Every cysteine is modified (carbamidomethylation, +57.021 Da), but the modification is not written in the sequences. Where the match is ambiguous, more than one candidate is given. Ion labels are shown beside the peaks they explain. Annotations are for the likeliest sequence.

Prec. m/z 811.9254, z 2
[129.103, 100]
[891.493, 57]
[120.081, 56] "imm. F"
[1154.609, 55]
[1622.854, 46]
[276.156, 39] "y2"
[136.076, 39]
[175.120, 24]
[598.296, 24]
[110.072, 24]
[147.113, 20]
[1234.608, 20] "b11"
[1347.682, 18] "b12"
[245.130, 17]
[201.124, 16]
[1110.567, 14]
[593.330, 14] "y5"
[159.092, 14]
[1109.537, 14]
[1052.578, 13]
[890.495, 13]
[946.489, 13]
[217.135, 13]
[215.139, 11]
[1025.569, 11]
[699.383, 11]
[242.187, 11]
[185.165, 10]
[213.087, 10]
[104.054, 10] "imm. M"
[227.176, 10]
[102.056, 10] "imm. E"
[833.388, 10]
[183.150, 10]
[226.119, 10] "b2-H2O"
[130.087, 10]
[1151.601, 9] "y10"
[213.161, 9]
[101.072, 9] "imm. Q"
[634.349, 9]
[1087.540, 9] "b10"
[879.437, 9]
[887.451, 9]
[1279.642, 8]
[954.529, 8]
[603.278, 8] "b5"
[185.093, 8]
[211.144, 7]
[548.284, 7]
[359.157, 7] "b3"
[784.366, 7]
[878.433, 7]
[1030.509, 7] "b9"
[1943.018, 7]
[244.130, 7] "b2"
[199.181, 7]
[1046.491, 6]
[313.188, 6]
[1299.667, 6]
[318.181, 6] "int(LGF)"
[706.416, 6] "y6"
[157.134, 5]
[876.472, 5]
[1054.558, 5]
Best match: KDDLMSQVLGFIKE
Certainty: firm
Runners-up: none
Modifications: none | Mass error: -1.4 ppm | Share of listed intensity explained: 25% | Bond coverage: 9 of 13 | Protein match: Small GTPase (Tb11.01.6670, Q381T2) | Taxon: Trypanosoma brucei

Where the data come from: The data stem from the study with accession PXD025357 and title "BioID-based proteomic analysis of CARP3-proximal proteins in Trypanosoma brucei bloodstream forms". This sample is of Trypanosoma brucei origin. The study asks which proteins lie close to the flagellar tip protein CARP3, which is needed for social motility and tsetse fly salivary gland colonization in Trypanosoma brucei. The sample: material: cells; time: bloodstream form. Proteins were proteolysed with trypsin. Source instrument: Q Exactive. Fragment m/z values are singly charged equivalents where a charge could be assigned, and as recorded otherwise.